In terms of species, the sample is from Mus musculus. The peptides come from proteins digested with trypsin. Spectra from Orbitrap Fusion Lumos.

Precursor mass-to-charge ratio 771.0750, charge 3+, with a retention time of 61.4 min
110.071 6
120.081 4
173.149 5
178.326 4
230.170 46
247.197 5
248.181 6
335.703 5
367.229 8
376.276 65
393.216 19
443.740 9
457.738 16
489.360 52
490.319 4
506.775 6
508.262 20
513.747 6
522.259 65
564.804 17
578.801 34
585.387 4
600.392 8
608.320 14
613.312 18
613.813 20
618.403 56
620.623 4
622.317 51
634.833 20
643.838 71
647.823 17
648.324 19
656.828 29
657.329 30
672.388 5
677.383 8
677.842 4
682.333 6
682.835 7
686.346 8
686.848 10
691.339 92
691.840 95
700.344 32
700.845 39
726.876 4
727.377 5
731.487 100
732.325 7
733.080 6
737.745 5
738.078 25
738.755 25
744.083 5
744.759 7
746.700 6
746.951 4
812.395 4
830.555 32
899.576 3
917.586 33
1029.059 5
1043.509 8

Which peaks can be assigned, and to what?
376.276 [y1 +K[TMT6plex]], 489.360 [y2 +L], 618.403 [y3 +E], 731.487 [y4 +L], 830.555 [y5 +V], 917.586 [y6 +S], 367.229 [b1 +[TMT6plex]-H], 335.703 [b3²⁺ +FR], 393.216 [b4²⁺ +D], 457.738 [b5²⁺ +E], 1043.509 [b6 +E], 522.259 [b6²⁺], 578.801 [b7²⁺ +L], 622.317 [b8²⁺ +S], 600.392 [y3-H2O], 899.576 [y6-H2O], 812.395 [y12-H2O²⁺], 513.747 [b6-NH3²⁺], 613.312 [b8-H2O²⁺], 732.325 [b10-H2O²⁺], 110.071 [imm H], 120.081 [imm F], 230.170 [cleaved tag], 613.813 [b8-H2O²⁺ isotope]

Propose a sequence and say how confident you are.
[TMT6plex]-HFRDEELSC[Trioxidation]SVLELK[TMT6plex] - 90%

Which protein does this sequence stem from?
Serine protease inhibitor A3K (Serpina3k, P07759), residues 252 to 266 (not unique: other genes encoding it, 1).

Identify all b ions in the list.
b1, b3, b4, b5, b6, b7 and b8.

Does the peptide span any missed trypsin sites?
Missed sites: 1, after R3.